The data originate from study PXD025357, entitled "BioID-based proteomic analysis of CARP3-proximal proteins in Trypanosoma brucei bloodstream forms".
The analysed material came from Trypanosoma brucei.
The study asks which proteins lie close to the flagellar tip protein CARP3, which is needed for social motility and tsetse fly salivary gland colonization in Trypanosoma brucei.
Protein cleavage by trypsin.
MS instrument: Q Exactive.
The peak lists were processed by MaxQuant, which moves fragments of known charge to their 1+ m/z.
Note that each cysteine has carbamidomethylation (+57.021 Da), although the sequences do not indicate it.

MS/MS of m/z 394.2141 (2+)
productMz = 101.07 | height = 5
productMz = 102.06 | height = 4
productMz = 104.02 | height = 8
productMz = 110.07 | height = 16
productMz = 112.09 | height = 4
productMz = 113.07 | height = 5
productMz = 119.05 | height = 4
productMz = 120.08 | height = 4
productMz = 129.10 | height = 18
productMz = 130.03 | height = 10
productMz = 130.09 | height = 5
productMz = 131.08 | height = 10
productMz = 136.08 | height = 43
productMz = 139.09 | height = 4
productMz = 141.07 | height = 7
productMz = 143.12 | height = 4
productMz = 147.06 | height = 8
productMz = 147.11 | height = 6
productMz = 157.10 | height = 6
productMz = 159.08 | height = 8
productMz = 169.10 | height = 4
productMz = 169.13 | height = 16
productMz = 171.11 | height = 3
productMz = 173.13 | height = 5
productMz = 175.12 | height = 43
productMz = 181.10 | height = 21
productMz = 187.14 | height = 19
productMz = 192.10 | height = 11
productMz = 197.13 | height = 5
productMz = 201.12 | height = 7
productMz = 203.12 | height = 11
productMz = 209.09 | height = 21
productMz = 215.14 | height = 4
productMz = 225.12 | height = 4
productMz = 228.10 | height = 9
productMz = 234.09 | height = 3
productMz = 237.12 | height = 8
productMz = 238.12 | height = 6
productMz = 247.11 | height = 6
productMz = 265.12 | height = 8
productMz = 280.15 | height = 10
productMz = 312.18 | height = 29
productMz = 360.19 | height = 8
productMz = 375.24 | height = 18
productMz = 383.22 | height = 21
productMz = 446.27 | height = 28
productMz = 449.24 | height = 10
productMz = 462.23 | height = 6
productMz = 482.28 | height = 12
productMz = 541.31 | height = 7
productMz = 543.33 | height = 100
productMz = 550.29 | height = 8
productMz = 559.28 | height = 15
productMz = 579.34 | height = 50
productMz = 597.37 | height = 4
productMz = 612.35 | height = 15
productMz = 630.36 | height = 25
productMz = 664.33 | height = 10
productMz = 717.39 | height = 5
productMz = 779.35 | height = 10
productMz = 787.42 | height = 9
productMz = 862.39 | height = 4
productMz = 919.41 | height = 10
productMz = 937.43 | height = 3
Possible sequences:
* (-17.03)-QPPVAHR (99%)
Mods: cyclisation to pyroglutamate on the N-terminus | Monoisotopic mass: 786.4137 Da | Error: -0.0 ppm | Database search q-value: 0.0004 | Protein: non-specific serine/threonine protein kinase (Tb09.160.4770, Q38ES8) | Protein positions: 144-150 | Taxon: Trypanosoma brucei | Neutral mass: 786.414 Da
Explained peaks: 101.07 -> imm. Q; 110.07 -> imm. H; 112.09 -> imm. R-NH3; 175.12 -> y1+; 181.10 -> a2+; 209.09 -> b2+; 312.18 -> y2+; 383.22 -> y3+; 482.28 -> y4+; 579.34 -> y5+; 787.42 -> prec+